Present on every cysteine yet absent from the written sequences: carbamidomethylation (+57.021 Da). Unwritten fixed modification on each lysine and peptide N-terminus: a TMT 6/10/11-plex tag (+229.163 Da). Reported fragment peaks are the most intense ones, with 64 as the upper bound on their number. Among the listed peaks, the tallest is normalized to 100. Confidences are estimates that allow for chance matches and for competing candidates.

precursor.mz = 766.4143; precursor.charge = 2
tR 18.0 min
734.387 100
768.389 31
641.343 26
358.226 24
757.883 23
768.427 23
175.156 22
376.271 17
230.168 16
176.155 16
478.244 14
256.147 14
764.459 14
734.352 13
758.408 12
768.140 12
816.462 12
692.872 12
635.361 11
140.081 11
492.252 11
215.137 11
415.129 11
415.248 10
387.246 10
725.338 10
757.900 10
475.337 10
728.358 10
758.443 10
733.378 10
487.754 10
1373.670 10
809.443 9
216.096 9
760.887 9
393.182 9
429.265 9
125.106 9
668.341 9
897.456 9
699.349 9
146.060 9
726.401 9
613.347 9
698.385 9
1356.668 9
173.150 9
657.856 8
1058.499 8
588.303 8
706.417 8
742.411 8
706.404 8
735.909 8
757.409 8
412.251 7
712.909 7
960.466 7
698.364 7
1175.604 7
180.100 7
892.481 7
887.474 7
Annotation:
ion	m/z
intact tag	230.17
b(1)	358.23
y(1)	376.27
b(2)	415.25
y(2)	475.34
a(4)	613.35
b(4)	641.34
b(5)	698.36
y(4)	706.42
prec-H2O++	757.41
prec-NH3++	757.90
prec-NH3++ iso1	758.41
b(7)	897.46
Leading candidate: QGPEGQACVK
Est. probability: 99%
Formula: C59[13C]8H112N16[15N]2O20S | Theoretical neutral mass: 1530.8230 Da | Error: -5.8 ppm | Share of listed intensity explained: 20% | Backbone bonds with an ion: 8 of 9 | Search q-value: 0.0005

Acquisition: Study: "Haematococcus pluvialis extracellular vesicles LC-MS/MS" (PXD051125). Conditions of this sample: organism: Haematococcus pluvialis; material: extracellular vesicles from culture medium; treatment: high light (350 µmol/m2/s) and sodium acetate (45 mM) stress; extract: exosome protein extraction kit, tryptic peptides; method: TMT labelling, HPLC fractionation, LC-MS/MS. The peptides come from proteins digested with trypsin.